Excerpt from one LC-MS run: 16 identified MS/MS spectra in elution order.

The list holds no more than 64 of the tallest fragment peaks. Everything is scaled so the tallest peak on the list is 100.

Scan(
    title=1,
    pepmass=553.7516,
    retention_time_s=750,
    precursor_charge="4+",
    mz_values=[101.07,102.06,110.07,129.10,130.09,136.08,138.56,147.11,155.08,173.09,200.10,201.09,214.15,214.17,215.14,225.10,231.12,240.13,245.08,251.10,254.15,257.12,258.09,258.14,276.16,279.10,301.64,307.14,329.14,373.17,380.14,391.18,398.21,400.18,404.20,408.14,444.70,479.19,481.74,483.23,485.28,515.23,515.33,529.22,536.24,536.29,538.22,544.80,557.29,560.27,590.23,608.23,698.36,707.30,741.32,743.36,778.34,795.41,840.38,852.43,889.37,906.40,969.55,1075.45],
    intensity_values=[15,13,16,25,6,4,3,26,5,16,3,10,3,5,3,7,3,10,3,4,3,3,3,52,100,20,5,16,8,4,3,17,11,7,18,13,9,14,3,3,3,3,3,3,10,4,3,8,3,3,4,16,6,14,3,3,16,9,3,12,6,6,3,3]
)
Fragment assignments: 147.11 y1+; 307.14 y2+; 404.20 y3+; 1075.45 y9+; 538.22 y9++; 557.29 b5+; 743.36 b7+; 840.38 b15++; 129.10 y1-H2O+; 130.09 y1-NH3+; 515.23 y4-H2O+; 529.22 y9-H2O++; 560.27 b10-H2O++; 102.06 imm E; 110.07 imm H
Match: KLEEGADEKHPSEDNEPC[Carbamidomethyl]K
Confidence: fairly confident
Modifications: carbamidomethylation on C18; Calculated mass: 2210.9750 Da; Cleavages seen: 7 of 18; Protein's organism: Xenopus laevis
Likely also present: AEQAVEGDC[Carbamidomethyl]K, charge 2, m/z 553.74; its peaks: 201.09 b2+; 329.14 b3+; 400.18 b4+; 479.19 y4+; 608.23 y5+; 707.30 y6+; 778.34 y7+; 906.40 y8+

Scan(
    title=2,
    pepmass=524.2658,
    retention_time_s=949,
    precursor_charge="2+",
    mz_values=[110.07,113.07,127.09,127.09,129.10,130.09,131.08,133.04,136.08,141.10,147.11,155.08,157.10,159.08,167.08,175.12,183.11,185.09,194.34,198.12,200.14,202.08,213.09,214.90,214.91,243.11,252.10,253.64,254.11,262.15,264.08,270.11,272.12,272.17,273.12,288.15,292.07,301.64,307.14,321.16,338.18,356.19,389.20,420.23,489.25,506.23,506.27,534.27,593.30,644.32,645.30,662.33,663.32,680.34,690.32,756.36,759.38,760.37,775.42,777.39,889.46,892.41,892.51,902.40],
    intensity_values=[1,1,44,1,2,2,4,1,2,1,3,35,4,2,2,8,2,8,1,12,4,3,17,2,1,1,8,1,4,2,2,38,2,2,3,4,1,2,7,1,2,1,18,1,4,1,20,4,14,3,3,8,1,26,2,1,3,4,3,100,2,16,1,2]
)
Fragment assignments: 147.11 y1+; 307.14 y2+; 420.23 y3+; 534.27 y4+; 662.33 y5+; 775.42 y6+; 889.46 y7+; 159.08 b2+; 273.12 b3+; 129.10 y1-H2O+; 130.09 y1-NH3+; 645.30 y5-NH3+; 131.08 a2+; 133.04 imm C(cam)
Match: ASNIQNIC[Carbamidomethyl]K
Confidence: fairly confident
Modifications: carbamidomethylation on C8; Calculated mass: 1046.5179 Da; Cleavages seen: 7 of 8
Likely also present: GPDPSSPAYR, charge 2, m/z 523.75; its peaks: 155.08 b2+; 175.12 y1+; 270.11 b3+; 338.18 y2+; 506.27 y4+; 593.30 y5+; 680.34 y6+; 777.39 y7+; 892.41 y8+

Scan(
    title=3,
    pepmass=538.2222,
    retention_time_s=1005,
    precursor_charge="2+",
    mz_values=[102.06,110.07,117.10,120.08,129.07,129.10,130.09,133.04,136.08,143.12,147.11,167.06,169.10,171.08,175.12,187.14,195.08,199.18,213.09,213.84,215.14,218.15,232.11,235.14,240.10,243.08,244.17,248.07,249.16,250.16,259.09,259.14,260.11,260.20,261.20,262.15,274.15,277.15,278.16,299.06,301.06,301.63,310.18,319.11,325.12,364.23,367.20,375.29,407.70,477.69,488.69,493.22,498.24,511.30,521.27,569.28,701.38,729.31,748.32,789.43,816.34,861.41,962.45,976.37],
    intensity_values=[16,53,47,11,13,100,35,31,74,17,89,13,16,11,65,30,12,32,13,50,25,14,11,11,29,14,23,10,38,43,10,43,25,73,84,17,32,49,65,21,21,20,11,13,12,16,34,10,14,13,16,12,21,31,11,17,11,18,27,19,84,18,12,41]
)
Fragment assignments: 147.11 y1+; 310.18 y2+; 367.20 y3+; 498.24 y4+; 569.28 y5+; 729.31 y6+; 816.34 y7+; 976.37 y8+; 488.69 y8++; 260.11 b2+; 129.10 y1-H2O+; 130.09 y1-NH3+; 232.11 a2+; 319.11 internal-SC[Carbamidomethyl]A; 133.04 imm C(cam); 136.08 imm Y
Match: VC[Carbamidomethyl]SC[Carbamidomethyl]AMGYK
Confidence: confident
Modifications: carbamidomethylation on C2 and carbamidomethylation on C4; Calculated mass: 1074.4297 Da; Cleavages seen: 8 of 8; Protein's organism: Xenopus laevis

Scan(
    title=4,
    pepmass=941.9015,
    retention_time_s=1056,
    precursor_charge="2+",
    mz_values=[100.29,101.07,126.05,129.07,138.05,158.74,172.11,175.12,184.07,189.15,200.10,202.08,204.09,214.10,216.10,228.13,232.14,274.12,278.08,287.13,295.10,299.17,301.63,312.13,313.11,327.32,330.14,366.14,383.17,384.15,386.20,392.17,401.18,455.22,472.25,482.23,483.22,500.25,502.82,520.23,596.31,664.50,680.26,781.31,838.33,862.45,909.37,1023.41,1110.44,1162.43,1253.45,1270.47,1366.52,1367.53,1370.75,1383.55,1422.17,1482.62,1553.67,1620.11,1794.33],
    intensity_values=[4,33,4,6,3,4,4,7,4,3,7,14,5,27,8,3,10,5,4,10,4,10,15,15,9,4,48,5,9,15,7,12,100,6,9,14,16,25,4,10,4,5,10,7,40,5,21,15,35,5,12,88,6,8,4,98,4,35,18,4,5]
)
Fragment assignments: 175.12 y1+; 232.14 y2+; 392.17 y3+; 520.23 y4+; 680.26 y5+; 781.31 y6+; 838.33 y7+; 909.37 y8+; 1023.41 y9+; 1110.44 y10+; 1270.47 y11+; 1383.55 y12+; 1482.62 y13+; 1553.67 y14+; 202.08 b2+; 330.14 b3+; 401.18 b4+; 500.25 b5+; 1253.45 y11-NH3+; 1366.52 y12-NH3+; 184.07 b2-H2O+; 312.13 b3-H2O+; 313.11 b3-NH3+; 383.17 b4-H2O+; 384.15 b4-NH3+; 482.23 b5-H2O+; 483.22 b5-NH3+; 596.31 b6-NH3+; 472.25 a5+; 129.07 internal-AG; 172.11 internal-QA-CO; 200.10 internal-QA; 216.10 internal-SQ; 274.12 internal-IC[Carbamidomethyl]; 287.13 internal-SQA; 299.17 internal-QAV; 386.20 internal-SQAV; 101.07 imm Q; 1367.53 y12-NH3+ isotope
Match: NSQAVIC[Carbamidomethyl]SNAGTC[Carbamidomethyl]QC[Carbamidomethyl]GR
Confidence: confident
Modifications: carbamidomethylation on C7, carbamidomethylation on C13 and carbamidomethylation on C15; Calculated mass: 1881.7880 Da; Cleavages seen: 15 of 16

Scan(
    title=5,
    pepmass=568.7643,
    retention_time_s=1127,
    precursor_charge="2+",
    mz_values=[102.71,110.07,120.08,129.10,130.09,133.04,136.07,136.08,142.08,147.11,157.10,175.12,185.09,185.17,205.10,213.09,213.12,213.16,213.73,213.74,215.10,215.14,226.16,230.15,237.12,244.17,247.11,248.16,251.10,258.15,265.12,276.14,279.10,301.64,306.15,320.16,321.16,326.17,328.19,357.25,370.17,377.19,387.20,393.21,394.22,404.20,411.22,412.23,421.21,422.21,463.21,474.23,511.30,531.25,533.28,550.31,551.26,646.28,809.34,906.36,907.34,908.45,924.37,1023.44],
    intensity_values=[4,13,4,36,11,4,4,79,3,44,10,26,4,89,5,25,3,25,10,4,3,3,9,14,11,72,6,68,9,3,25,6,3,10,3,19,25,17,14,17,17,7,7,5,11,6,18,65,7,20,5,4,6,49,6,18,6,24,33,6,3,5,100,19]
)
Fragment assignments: 175.12 y1+; 387.20 y3+; 474.23 y4+; 531.25 y5+; 646.28 y6+; 809.34 y7+; 924.37 y8+; 1023.44 y9+; 213.16 b2+; 328.19 b3+; 370.17 y3-NH3+; 906.36 y8-H2O+; 907.34 y8-NH3+; 185.17 a2+; 157.10 internal-SP-CO; 185.09 internal-SP; 213.09 internal-PD; 215.10 internal-VD; 251.10 internal-DY-CO; 279.10 internal-DY; 136.08 imm Y
Match: IVDYDGSPDR
Confidence: confident
Modifications: none; Calculated mass: 1135.5146 Da; Cleavages seen: 8 of 9; Protein's organism: Xenopus laevis

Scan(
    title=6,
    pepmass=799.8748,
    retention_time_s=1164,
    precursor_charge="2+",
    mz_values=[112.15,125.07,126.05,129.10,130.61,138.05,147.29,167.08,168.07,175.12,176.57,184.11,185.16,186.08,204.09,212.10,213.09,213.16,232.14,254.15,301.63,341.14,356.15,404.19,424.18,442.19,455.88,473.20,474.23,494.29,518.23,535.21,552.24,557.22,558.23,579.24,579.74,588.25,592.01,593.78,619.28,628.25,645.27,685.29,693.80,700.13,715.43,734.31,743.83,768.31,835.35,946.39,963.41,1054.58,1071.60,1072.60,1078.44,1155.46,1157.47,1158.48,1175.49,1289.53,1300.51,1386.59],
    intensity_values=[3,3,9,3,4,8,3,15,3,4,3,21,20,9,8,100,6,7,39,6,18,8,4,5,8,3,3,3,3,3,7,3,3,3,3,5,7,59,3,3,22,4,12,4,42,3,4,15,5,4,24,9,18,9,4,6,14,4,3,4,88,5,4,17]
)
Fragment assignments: 175.12 y1+; 232.14 y2+; 404.19 y4+; 518.23 y5+; 619.28 y6+; 734.31 y7+; 835.35 y8+; 963.41 y9+; 1078.44 y10+; 1175.49 y11+; 588.25 y11++; 1289.53 y12+; 645.27 y12++; 1386.59 y13+; 693.80 y13++; 213.16 b2+; 946.39 y9-NH3+; 473.20 y9-H2O++; 579.24 y11-H2O++; 579.74 y11-NH3++; 685.29 y13-NH3++; 185.16 a2+; 184.11 internal-PN-CO; 212.10 internal-PN; 213.09 internal-PD; 341.14 internal-PDQ; 424.18 internal-PNPD; 442.19 internal-PDQT; 552.24 internal-PNPDQ; 557.22 internal-PDQTD
Match: LVPNPDQTDTNGDGR
Confidence: confident
Modifications: none; Calculated mass: 1597.7332 Da; Cleavages seen: 12 of 14

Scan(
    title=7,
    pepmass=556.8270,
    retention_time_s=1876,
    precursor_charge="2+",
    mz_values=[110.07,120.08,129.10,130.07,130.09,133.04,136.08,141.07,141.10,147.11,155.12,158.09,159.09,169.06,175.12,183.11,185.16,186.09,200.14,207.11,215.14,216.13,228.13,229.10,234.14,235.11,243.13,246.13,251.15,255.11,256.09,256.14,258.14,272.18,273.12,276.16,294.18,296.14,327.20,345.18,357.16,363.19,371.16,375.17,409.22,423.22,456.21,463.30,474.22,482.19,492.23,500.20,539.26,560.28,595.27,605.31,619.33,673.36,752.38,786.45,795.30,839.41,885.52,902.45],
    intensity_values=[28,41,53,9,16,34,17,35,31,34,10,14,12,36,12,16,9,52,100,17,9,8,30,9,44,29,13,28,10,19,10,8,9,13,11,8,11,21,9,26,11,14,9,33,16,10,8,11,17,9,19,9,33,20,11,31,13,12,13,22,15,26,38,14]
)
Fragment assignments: 147.11 y1+; 276.16 y2+; 423.22 y3+; 560.28 y4+; 673.36 y5+; 786.45 y6+; 885.52 y7+; 228.13 b2+; 327.20 b3+; 129.10 y1-H2O+; 130.09 y1-NH3+; 258.14 y2-H2O+; 200.14 a2+; 463.30 internal-VILH; 110.07 imm H; 120.08 imm F
Match: NIVILHFEK
Confidence: confident
Modifications: none; Calculated mass: 1111.6390 Da; Cleavages seen: 7 of 8; Protein's organism: Xenopus laevis

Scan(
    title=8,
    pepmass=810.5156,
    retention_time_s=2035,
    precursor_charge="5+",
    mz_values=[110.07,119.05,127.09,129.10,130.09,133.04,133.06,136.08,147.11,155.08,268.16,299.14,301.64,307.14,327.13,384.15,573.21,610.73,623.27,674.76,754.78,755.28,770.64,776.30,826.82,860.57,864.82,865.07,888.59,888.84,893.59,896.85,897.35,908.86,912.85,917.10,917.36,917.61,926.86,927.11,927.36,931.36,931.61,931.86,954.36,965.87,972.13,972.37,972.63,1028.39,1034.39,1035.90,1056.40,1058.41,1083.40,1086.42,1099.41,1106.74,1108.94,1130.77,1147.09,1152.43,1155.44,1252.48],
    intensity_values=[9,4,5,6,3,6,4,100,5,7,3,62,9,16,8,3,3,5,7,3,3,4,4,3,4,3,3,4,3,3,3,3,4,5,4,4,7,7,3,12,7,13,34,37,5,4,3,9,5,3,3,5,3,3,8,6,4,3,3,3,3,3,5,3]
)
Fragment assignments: 147.11 y1+; 307.14 y2+; 623.27 y5+; 1083.40 y9+; 610.73 y10++; 674.76 y12++; 754.78 y13++; 896.85 y16++; 954.36 y17++; 1035.90 y18++; 1086.42 y19++; 1152.43 y28+++; 327.13 b2+; 384.15 b3+; 129.10 y1-H2O+; 130.09 y1-NH3+; 299.14 a2+; 127.09 internal-GP-CO; 155.08 internal-GP; 268.16 internal-GPL; 110.07 imm H; 133.04 imm C(cam); 136.08 imm Y; 755.28 y13++ isotope; 897.35 y16++ isotope
Match: YYGPLC[Carbamidomethyl]EC[Carbamidomethyl]HDWVC[Carbamidomethyl]HTYDGQVC[Carbamidomethyl]AGHGQC[Carbamidomethyl]DC[Carbamidomethyl]GVC[Carbamidomethyl]K
Confidence: fairly confident
Modifications: carbamidomethylation on C6, carbamidomethylation on C8, carbamidomethylation on C13, carbamidomethylation on C21, carbamidomethylation on C27, carbamidomethylation on C29 and carbamidomethylation on C32; Calculated mass: 4047.5409 Da; Cleavages seen: 14 of 32

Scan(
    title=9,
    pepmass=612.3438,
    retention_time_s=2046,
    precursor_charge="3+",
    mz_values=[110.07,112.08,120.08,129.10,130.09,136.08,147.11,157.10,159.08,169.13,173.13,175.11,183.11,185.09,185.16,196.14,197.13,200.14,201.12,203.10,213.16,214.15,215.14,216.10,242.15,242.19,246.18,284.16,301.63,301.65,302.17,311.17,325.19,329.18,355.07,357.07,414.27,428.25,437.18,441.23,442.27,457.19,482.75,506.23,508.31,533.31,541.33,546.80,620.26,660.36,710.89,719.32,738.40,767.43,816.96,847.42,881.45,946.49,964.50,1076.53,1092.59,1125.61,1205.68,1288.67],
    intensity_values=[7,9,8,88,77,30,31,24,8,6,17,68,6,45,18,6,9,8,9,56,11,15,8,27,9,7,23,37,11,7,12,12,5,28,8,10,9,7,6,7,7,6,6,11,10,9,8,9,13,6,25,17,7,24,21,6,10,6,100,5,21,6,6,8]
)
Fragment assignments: 147.11 y1+; 246.18 y2+; 173.13 y3++; 508.31 y4+; 738.40 y6+; 964.50 y8+; 482.75 y8++; 1092.59 y9+; 546.80 y9++; 1205.68 y10+; 660.36 y11++; 710.89 y12++; 767.43 y13++; 816.96 y14++; 203.10 b2+; 302.17 b3+; 129.10 y1-H2O+; 130.09 y1-NH3+; 946.49 y8-H2O+; 185.09 b2-H2O+; 284.16 b3-H2O+; 175.11 a2+; 183.11 internal-TV-H2O; 185.16 internal-VL-CO; 197.13 internal-LT-H2O; 201.12 internal-TV; 213.16 internal-VL; 215.14 internal-LT; 216.10 internal-TN; 242.19 internal-LK; 311.17 internal-LTN-H2O; 329.18 internal-LTN; 428.25 internal-VLTN; 442.27 internal-LTNL; 457.19 internal-PETE; 620.26 internal-PETEY; 719.32 internal-PETEYV; 136.08 imm Y
Match: TTVLTNLKPETEYVVK
Confidence: confident
Modifications: none; Calculated mass: 1834.0088 Da; Cleavages seen: 12 of 15

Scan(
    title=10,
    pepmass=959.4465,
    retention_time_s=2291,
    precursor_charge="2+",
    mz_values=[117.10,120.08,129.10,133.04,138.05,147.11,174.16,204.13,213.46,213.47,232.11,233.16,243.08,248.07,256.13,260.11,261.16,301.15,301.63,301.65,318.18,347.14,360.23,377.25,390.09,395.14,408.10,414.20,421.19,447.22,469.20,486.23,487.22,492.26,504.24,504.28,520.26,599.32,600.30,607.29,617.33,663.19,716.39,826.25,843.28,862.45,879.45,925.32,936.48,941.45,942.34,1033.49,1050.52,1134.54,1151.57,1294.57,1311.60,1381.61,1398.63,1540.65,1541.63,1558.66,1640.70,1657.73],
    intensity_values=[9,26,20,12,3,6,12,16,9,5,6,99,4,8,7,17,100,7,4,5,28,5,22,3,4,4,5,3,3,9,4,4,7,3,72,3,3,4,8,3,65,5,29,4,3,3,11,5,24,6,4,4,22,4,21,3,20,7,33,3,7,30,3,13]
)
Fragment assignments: 147.11 y1+; 204.13 y2+; 318.18 y3+; 447.22 y4+; 504.24 y5+; 617.33 y6+; 716.39 y7+; 879.45 y8+; 936.48 y9+; 1050.52 y10+; 1151.57 y11+; 1311.60 y12+; 1398.63 y13+; 1558.66 y14+; 1657.73 y15+; 261.16 b2+; 360.23 b3+; 520.26 b4+; 607.29 b5+; 129.10 y1-H2O+; 301.15 y3-NH3+; 486.23 y5-H2O+; 487.22 y5-NH3+; 599.32 y6-H2O+; 600.30 y6-NH3+; 1033.49 y10-NH3+; 1134.54 y11-NH3+; 1294.57 y12-NH3+; 1381.61 y13-NH3+; 1540.65 y14-H2O+; 1541.63 y14-NH3+; 1640.70 y15-NH3+; 233.16 a2+; 492.26 a4+; 232.11 internal-VC[Carbamidomethyl]-CO; 248.07 internal-C[Carbamidomethyl]S; 260.11 internal-VC[Carbamidomethyl]; 347.14 internal-VC[Carbamidomethyl]S; 390.09 internal-C[Carbamidomethyl]SC[Carbamidomethyl]-H2O; 408.10 internal-C[Carbamidomethyl]SC[Carbamidomethyl]; 414.20 internal-LGEN; 120.08 imm F; 133.04 imm C(cam)
Match: FIVC[Carbamidomethyl]SC[Carbamidomethyl]TNGYVLGENGK
Confidence: confident
Modifications: carbamidomethylation on C4 and carbamidomethylation on C6; Calculated mass: 1916.8761 Da; Cleavages seen: 15 of 16; Protein's organism: Xenopus laevis

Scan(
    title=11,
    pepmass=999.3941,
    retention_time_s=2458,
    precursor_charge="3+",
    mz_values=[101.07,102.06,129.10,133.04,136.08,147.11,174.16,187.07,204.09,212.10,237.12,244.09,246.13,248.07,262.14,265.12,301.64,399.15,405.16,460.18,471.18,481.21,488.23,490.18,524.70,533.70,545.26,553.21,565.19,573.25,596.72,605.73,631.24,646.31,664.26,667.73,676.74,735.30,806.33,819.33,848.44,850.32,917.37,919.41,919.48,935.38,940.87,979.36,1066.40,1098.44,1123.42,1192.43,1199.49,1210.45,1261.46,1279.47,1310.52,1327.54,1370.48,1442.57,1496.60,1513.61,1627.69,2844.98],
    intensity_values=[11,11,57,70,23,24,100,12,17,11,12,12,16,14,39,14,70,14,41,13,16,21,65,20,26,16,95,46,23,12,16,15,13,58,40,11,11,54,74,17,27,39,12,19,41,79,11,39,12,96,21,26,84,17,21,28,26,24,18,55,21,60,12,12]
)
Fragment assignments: 147.11 y1+; 262.14 y2+; 488.23 y4+; 545.26 y5+; 646.31 y6+; 806.33 y7+; 935.38 y8+; 1098.44 y9+; 1199.49 y10+; 1327.54 y11+; 1442.57 y12+; 1513.61 y13+; 405.16 b3+; 565.19 b4+; 664.26 b5+; 735.30 b6+; 850.32 b7+; 979.36 b8+; 1066.40 b9+; 1123.42 b10+; 1210.45 b11+; 1370.48 b12+; 129.10 y1-H2O+; 917.37 y8-H2O+; 1310.52 y11-NH3+; 1192.43 b11-H2O+; 133.04 a1+; 187.07 internal-AD; 237.12 internal-TY-CO; 244.09 internal-DQ; 248.07 internal-SC[Carbamidomethyl]; 265.12 internal-TY; 399.15 internal-GPED; 460.18 internal-C[Carbamidomethyl]IAD; 101.07 imm Q; 102.06 imm E; 136.08 imm Y
Match: C[Carbamidomethyl]PFC[Carbamidomethyl]VADESGSC[Carbamidomethyl]IADQTYEC[Carbamidomethyl]TGPEDK
Confidence: fairly confident
Alternative assignments: PC[Carbamidomethyl]FC[Carbamidomethyl]VADESGSC[Carbamidomethyl]IADQTYEC[Carbamidomethyl]TGPEDK (doubtful)
Modifications: carbamidomethylation on C1, carbamidomethylation on C4, carbamidomethylation on C12 and carbamidomethylation on C20; Calculated mass: 2995.1616 Da; Cleavages seen: 22 of 25; Protein's organism: Xenopus laevis

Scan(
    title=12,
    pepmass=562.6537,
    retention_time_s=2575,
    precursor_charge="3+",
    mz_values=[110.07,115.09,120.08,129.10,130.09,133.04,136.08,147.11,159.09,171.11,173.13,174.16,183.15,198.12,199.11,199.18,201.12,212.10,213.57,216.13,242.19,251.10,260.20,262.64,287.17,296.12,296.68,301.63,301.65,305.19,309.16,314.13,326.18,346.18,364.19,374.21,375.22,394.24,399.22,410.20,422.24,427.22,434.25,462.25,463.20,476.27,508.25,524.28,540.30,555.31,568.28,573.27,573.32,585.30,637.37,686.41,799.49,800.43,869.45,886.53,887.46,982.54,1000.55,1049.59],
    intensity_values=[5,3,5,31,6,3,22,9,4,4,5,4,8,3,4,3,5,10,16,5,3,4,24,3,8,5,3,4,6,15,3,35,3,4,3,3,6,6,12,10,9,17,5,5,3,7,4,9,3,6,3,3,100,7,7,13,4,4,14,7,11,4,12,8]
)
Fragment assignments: 147.11 y1+; 260.20 y2+; 375.22 y3+; 476.27 y4+; 573.32 y5+; 287.17 y5++; 686.41 y6+; 799.49 y7+; 886.53 y8+; 1049.59 y9+; 216.13 b2+; 524.28 b5+; 262.64 b5++; 637.37 b6+; 800.43 b7+; 887.46 b8+; 1000.55 b9+; 129.10 y1-H2O+; 130.09 y1-NH3+; 242.19 y2-H2O+; 555.31 y5-H2O+; 198.12 b2-H2O+; 199.11 b2-NH3+; 410.20 b4-NH3+; 869.45 b8-H2O+; 982.54 b9-H2O+; 173.13 internal-SL-CO; 201.12 internal-SL; 212.10 internal-PN; 251.10 internal-YS; 296.12 internal-PTD-H2O; 309.16 internal-PNP; 314.13 internal-PTD; 346.18 internal-IYS-H2O; 364.19 internal-IYS; 374.21 internal-PIY; 422.24 internal-PNPI; 585.30 internal-PNPIY; 136.08 imm Y
Match: SKPNPIYSLIPTDIK
Confidence: confident
Modifications: none; Calculated mass: 1684.9400 Da; Cleavages seen: 11 of 14

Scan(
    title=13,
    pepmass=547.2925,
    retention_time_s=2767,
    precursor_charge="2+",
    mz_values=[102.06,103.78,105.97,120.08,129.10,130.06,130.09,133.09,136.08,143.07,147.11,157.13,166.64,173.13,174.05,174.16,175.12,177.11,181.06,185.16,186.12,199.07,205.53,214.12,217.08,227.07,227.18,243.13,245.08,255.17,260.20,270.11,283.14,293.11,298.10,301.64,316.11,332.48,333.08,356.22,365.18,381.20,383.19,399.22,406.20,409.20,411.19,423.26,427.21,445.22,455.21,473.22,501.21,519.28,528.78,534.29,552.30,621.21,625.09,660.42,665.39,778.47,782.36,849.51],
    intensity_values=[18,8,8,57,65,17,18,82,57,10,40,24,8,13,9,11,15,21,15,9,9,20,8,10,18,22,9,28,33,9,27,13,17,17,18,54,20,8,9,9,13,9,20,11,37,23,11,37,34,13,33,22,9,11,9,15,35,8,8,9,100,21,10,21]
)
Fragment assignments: 147.11 y1+; 260.20 y2+; 423.26 y3+; 552.30 y4+; 665.39 y5+; 778.47 y6+; 849.51 y7+; 245.08 b2+; 316.11 b3+; 129.10 y1-H2O+; 130.09 y1-NH3+; 534.29 y4-H2O+; 227.07 b2-H2O+; 298.10 b3-H2O+; 411.19 b4-H2O+; 102.06 a1+; 217.08 a2+; 356.22 internal-ILE; 406.20 internal-LEY; 519.28 internal-ILEY; 136.08 imm Y
Match: EDAILEYLK
Confidence: confident
Modifications: none; Calculated mass: 1092.5703 Da; Cleavages seen: 7 of 8

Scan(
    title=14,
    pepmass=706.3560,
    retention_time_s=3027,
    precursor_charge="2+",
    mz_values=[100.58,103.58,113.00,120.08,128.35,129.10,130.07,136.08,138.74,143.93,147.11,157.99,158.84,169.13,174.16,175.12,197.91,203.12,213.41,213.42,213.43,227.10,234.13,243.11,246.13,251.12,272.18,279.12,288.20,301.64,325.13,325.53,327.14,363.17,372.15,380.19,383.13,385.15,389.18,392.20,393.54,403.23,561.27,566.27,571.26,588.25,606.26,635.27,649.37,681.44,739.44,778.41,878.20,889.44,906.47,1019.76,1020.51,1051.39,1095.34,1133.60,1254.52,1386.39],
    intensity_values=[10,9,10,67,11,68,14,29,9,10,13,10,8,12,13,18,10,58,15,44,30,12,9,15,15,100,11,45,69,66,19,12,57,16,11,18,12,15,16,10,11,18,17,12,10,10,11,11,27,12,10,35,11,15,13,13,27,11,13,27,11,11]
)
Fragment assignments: 175.12 y1+; 288.20 y2+; 403.23 y3+; 649.37 y5+; 778.41 y6+; 906.47 y7+; 1020.51 y8+; 1133.60 y9+; 279.12 b2+; 392.20 b3+; 889.44 y7-NH3+; 251.12 a2+; 372.15 internal-NQE; 120.08 imm F
Match: FMLNQEFVDLR
Confidence: confident
Modifications: none; Calculated mass: 1410.6966 Da; Cleavages seen: 8 of 10; Protein's organism: Xenopus laevis

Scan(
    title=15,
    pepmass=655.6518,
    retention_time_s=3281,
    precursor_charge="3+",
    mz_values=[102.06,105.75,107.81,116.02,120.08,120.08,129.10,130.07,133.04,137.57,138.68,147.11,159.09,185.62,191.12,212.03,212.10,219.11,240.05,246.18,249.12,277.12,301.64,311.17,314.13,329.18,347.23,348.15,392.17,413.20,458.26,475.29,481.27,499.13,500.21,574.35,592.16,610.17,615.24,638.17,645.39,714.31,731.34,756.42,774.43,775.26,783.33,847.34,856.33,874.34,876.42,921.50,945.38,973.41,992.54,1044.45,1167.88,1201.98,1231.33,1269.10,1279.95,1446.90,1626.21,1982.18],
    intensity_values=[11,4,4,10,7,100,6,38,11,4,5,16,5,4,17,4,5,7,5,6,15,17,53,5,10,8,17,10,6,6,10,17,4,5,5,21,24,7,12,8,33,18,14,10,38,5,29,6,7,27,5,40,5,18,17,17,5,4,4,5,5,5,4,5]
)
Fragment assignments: 147.11 y1+; 246.18 y2+; 347.23 y3+; 475.29 y4+; 574.35 y5+; 645.39 y6+; 774.43 y7+; 921.50 y8+; 992.54 y9+; 413.20 b4+; 714.31 b6+; 874.34 b7+; 973.41 b8+; 1044.45 b9+; 129.10 y1-H2O+; 458.26 y4-NH3+; 756.42 y7-H2O+; 856.33 b7-H2O+; 191.12 internal-AF-CO; 219.11 internal-AF; 249.12 internal-FE-CO; 277.12 internal-FE; 311.17 internal-VQT-H2O; 314.13 internal-PDT; 329.18 internal-VQT; 348.15 internal-AFE; 500.21 internal-PDTW; 615.24 internal-PDTWD; 102.06 imm E; 120.08 imm F; 133.04 imm C(cam); 159.09 imm W
Match: VPDTWDC[Carbamidomethyl]VAFEAVQTVK
Confidence: confident
Modifications: carbamidomethylation on C7; Calculated mass: 1963.9350 Da; Cleavages seen: 12 of 16

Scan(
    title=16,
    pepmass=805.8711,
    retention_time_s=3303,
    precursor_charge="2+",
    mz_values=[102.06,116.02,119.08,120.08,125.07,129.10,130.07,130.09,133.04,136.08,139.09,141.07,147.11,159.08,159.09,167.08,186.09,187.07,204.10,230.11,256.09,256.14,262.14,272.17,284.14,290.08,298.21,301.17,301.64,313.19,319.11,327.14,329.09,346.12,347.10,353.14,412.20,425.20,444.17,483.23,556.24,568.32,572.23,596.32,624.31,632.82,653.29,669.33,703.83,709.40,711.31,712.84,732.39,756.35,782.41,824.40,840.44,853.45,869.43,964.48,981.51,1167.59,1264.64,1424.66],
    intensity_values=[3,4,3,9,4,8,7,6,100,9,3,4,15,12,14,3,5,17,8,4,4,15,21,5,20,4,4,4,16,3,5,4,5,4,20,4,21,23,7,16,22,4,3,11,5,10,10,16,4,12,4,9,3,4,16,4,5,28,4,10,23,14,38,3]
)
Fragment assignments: 147.11 y1+; 262.14 y2+; 425.20 y3+; 556.24 y4+; 669.33 y5+; 782.41 y6+; 853.45 y7+; 981.51 y8+; 1167.59 y9+; 1264.64 y10+; 632.82 y10++; 1424.66 y11+; 712.84 y11++; 187.07 b2+; 347.10 b3+; 129.10 y1-H2O+; 130.09 y1-NH3+; 964.48 y8-NH3+; 624.31 y10-NH3++; 703.83 y11-H2O++; 329.09 b3-H2O+; 159.08 a2+; 319.11 a3+; 256.14 internal-PW-CO; 284.14 internal-PW; 290.08 internal-EC[Carbamidomethyl]; 298.21 internal-ALL; 313.19 internal-QAL; 412.20 internal-PWQ; 444.17 internal-C[Carbamidomethyl]PW; 483.23 internal-PWQA; 572.23 internal-C[Carbamidomethyl]PWQ; 596.32 internal-PWQAL; 709.40 internal-PWQALL; 102.06 imm E; 133.04 imm C(cam); 136.08 imm Y; 159.09 imm W
Match: GEC[Carbamidomethyl]PWQALLMYDK
Confidence: confident
Modifications: carbamidomethylation on C3; Calculated mass: 1609.7269 Da; Cleavages seen: 11 of 12

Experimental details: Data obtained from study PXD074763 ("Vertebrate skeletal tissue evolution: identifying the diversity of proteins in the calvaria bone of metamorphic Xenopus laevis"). Sample from Xenopus laevis. Peptides were generated by digestion with trypsin. Measured on Q Exactive HF-X (HCD).